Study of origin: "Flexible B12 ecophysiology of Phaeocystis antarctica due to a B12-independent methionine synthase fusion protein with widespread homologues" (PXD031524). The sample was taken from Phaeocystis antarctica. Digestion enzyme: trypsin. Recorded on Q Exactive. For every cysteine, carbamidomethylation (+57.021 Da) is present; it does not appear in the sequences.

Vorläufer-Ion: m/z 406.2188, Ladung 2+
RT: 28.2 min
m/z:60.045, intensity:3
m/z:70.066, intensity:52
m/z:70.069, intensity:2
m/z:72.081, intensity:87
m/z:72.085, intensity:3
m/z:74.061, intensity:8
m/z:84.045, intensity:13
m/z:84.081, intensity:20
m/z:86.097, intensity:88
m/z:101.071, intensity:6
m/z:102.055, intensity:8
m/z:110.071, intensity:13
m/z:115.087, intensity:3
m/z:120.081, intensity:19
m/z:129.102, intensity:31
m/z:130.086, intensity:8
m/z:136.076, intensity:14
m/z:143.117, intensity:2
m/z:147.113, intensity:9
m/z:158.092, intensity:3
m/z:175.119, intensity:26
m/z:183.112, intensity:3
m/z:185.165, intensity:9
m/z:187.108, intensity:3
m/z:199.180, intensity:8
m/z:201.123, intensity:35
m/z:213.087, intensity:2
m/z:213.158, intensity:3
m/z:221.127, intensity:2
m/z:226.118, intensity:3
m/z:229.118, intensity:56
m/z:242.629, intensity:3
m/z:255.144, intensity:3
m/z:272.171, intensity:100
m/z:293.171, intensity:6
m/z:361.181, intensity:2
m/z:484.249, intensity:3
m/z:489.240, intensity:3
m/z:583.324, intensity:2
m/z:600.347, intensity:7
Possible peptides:
1. VEVPDPR (90%)
Formula: C35H58N10O12
Theoretical neutral mass: 810.4236 Da
Matched intensity: 58%
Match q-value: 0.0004
Source protein: Obg-like ATPase 1 (PANT1444_LOCUS9628, A0A7S0HH91)
Position in protein: 63-69
Species: Phaeocystis antarctica
Observed mass: 810.423 Da
Residues whose order the peaks leave open: V1-E2, P4-D5
Fragment assignments: 175.119 y1; 272.171 y2; 484.249 y4; 242.629 y4^2; 583.324 y5; 229.118 b2; 158.092 y1-17; 255.144 y2-17; 201.123 a2; 213.087 PD internal; 70.066 immonium P; 72.081 immonium V; 84.045 immonium E-18; 102.055 immonium E